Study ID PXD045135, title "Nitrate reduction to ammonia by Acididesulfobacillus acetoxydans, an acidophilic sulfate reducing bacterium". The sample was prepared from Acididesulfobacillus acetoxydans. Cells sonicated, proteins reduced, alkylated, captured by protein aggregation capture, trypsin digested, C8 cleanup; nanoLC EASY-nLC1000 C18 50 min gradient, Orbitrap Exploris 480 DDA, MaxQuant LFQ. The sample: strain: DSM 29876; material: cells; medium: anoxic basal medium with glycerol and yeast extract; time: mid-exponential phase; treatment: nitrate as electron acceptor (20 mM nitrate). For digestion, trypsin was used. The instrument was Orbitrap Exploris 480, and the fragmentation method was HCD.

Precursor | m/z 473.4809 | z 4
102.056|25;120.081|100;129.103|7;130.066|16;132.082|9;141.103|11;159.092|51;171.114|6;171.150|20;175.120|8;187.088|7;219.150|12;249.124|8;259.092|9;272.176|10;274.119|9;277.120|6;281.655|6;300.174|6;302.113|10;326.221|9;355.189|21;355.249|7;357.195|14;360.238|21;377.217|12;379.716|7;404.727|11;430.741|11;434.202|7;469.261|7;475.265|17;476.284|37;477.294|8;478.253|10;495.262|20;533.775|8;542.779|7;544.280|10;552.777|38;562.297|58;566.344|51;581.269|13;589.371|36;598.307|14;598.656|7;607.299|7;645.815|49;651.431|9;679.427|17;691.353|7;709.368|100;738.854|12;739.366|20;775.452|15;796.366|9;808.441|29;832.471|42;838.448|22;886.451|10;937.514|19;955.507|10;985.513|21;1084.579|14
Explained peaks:
E immonium 102.06
W immonium 159.09
y1 175.12
a2 272.18
b2 300.17
y7++ 430.74
y8++ 495.26
y4-NH3 544.28
y9++ 552.78
y10++ 645.82
y11++ 738.85
y12++ 796.37
Sequence: IWDWWDENGKTRER
Certainty: 0.99
Calculated monoisotopic mass: 1889.8809 Da; Explained intensity: 21%; Source protein: Sulfite reductase (NADPH) (DEACI_0668, A0A8S0W6P1); Position in protein: 338-351; Species: Acididesulfobacillus acetoxydans; Measured neutral mass: 1889.894 Da
Another precursor seems to contribute: VVRPNIEEFVFSDGRK/4 at m/z 473.76, with b3 355.25, y3 360.24, y4 475.27, y5 562.30, b5 566.34, b6 679.43, y6 709.37, y7 808.44, b8 937.51, y8 955.51, b9 1084.58